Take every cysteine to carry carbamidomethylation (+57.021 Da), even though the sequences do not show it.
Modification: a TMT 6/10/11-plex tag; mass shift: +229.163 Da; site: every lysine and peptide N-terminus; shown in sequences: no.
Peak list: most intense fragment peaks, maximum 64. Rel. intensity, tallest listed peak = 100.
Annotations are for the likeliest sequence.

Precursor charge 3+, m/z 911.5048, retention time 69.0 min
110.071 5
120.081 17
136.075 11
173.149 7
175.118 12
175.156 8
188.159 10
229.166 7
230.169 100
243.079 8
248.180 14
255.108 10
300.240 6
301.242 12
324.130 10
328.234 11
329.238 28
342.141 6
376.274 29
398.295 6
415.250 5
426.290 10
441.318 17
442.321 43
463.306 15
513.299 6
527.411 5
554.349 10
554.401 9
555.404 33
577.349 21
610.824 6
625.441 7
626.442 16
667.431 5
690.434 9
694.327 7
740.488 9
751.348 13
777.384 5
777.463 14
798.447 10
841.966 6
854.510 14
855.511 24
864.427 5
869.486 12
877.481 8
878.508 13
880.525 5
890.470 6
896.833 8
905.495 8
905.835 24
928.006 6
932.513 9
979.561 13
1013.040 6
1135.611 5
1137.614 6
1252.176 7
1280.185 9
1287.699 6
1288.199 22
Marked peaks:
mz,ion
230.169,tag ion
376.274,y1
905.835,precursor-NH3^3
577.349,y3
463.306,y2
777.463,y5
878.508,y6
979.561,y7
869.486,b6
426.290,b2
554.349,b3
798.447,b12^2
690.434,y4
932.513,y15^2
877.481,b14^2
905.495,precursor-H2O^3
841.966,b13^2
928.006,b15^2
1137.614,y9
1013.040,b17-H2O^2
398.295,a2
513.299,b7^2
1135.611,b19^2
667.431,b4
Suggested sequence: PVQLSDRETLLNSATTSLNSK [0.99]
Molecular formula: C111[13C]8H204N30[15N]2O40; Calculated mass: 2731.5122 Da; Intensity explained: 43%; Bond coverage: 14 of 20; Order not shown by the fragments: P1-V2, S5-D6, E8-N12

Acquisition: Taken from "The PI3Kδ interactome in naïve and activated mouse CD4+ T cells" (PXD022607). In terms of species, the sample is from Mus musculus. Recorded for this sample: material: CD4+ T cell blasts; extract: streptavidin affinity purification; mixed: p110δ-AviTag vs control pull-down, unstimulated vs TCR-stimulated. Digest: trypsin. Data were collected with HCD fragmentation on Q Exactive Plus.